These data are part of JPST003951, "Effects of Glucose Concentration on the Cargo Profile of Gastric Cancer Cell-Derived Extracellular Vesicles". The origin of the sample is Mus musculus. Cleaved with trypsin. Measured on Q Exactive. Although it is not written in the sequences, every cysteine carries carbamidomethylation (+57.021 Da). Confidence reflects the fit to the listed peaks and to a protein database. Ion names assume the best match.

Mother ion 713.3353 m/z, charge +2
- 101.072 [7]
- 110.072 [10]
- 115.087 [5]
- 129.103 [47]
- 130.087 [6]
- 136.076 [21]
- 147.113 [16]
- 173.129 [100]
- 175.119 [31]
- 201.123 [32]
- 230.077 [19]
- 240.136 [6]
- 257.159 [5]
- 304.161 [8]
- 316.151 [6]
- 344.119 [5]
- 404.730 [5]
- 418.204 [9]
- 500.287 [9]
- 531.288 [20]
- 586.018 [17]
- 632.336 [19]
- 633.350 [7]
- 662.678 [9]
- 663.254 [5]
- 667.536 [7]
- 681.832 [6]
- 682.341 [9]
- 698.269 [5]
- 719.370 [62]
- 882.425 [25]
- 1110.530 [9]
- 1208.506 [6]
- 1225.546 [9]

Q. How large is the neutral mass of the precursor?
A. 1424.656 Da, found by subtracting 1.00728 from the m/z and multiplying the difference by 2.

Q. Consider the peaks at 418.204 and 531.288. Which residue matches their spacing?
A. The spacing comes out at 113.084. That corresponds to leucine or isoleucine (L/I), residue mass 113.084.

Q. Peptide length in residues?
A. 12 residues long.

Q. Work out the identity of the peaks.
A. 175.119 y1; 304.161 y2; 418.204 y3; 531.288 y4; 632.336 y5; 719.370 y6; 882.425 y7; 1225.546 y10; 201.123 b2; 316.151 b3; 173.129 a2; 230.077 int(DN); 344.119 int(DNN); 136.076 immonium Y

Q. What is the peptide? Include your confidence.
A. SLDNNYSTLNER
Match confidence: 99%
Lower-ranked matches: n/a

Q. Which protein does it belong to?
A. Catenin delta-1 (Ctnnd1, P30999), residues 899 to 910.